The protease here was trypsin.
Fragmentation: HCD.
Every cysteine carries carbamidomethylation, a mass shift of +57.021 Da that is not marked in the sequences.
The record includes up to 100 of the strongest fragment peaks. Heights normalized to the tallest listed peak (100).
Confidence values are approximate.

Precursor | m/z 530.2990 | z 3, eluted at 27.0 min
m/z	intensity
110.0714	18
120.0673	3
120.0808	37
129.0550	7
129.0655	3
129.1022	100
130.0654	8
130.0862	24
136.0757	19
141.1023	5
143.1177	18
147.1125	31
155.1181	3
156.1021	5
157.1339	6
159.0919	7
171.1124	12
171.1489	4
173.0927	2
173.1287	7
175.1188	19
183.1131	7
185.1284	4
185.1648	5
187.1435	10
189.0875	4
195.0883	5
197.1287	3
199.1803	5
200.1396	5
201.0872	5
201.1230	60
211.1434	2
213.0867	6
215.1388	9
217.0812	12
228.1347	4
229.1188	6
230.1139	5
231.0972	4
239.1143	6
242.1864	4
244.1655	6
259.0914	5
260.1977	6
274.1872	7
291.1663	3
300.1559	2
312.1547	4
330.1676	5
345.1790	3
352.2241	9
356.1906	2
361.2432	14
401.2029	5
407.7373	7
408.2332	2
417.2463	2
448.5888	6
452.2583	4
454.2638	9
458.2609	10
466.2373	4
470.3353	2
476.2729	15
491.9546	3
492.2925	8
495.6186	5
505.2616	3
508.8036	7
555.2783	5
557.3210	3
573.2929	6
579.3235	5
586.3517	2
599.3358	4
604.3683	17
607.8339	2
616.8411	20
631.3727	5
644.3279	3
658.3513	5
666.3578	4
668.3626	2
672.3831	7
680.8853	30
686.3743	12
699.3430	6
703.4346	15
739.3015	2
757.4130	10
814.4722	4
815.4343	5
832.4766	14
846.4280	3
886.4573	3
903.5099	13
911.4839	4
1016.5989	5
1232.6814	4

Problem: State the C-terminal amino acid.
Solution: Lysine, written K.

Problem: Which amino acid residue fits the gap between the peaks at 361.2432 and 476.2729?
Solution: Difference 115.0297, in line with aspartate (D) (residue mass 115.0269).

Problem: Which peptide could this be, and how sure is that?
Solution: DIKSELAEVKDTLK (99%)

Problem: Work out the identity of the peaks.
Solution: y1 147.1125 | y2 260.1977 | y3 361.2432 | y4 476.2729 | y5 604.3683 | y6 703.4346 | y6++ 352.2241 | y7 832.4766 | y8 903.5099 | y8++ 452.2583 | y9 1016.5989 | y9++ 508.8036 | y11 1232.6814 | y11++ 616.8411 | y12++ 680.8853 | y12+++ 454.2638 | y13+++ 491.9546 | b2 229.1188 | b5 573.2929 | b6 686.3743 | b7 757.4130 | b8 886.4573 | b10++ 557.3210 | y1-H2O 129.1022 | y1-NH3 130.0862 | y2-H2O 242.1864 | y4-H2O 458.2609 | y5-H2O 586.3517 | y7-H2O 814.4722 | y7-H2O++ 407.7373 | y7-NH3++ 408.2332 | y11-H2O++ 607.8339 | y12-NH3++ 672.3831 | b5-H2O 555.2783 | b6-H2O 668.3626 | a2 201.1230 | int LA-CO 157.1339 | int AE-CO 173.0927 | int LA 185.1284 | int TL-CO 187.1435 | int SE-CO 189.0875 | int TL-H2O 197.1287 | int AE 201.0872 | int TL 215.1388 | int SE 217.0812 | int AEV 300.1559 | int SEL-H2O 312.1547 | int SEL 330.1676 | int KSE 345.1790 | int SELA 401.2029